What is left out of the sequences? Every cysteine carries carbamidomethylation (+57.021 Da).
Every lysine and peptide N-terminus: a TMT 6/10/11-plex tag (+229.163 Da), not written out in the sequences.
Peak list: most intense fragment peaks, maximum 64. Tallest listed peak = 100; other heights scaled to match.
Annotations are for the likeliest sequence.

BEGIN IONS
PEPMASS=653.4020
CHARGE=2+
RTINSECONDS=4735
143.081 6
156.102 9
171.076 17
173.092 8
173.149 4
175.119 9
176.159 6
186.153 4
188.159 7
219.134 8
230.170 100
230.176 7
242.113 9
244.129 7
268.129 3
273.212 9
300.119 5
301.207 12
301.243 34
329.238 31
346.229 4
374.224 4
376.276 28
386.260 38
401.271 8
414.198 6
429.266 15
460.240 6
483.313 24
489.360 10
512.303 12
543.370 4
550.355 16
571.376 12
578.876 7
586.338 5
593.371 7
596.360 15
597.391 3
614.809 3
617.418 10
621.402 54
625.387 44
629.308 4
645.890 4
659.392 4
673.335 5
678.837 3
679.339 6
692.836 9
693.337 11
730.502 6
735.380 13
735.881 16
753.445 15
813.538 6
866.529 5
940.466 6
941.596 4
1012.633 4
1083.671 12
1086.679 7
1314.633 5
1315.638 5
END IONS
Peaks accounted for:
ion	m/z
y1	376.276
y2	489.360
y3	617.418
y4	730.502
b1	301.207
b2	429.266
y5-CH4SO	813.538
y6-CH4SO	941.596
b3-CH4SO	512.303
b4-CH4SO	625.387
b5-CH4SO	753.445
b6-CH4SO	866.529
a1	273.212
a2	401.271
precursor-CH4SO^2	621.402
whole tag	230.170
Hits:
- AQM(ox)IQIK (90%)
Formula: C52[13C]8H106N12[15N]2O15S
Precursor mass error: +0.2 ppm
Explained intensity: 43%
Backbone bonds with an ion: 6 of 6
Precursor neutral mass: 1304.789 Da
Order taken from the database: none

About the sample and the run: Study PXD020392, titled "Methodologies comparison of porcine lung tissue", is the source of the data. The sample material stems from Sus scrofa domesticus. Experimental condition: material: lung tissue; tmt mix: control and hydrogen sulfide inhalation lung samples; fraction: fraction 4. Digestion was done with trypsin. For these measurements the instrument was Orbitrap Fusion Lumos and fragmentation was done by HCD.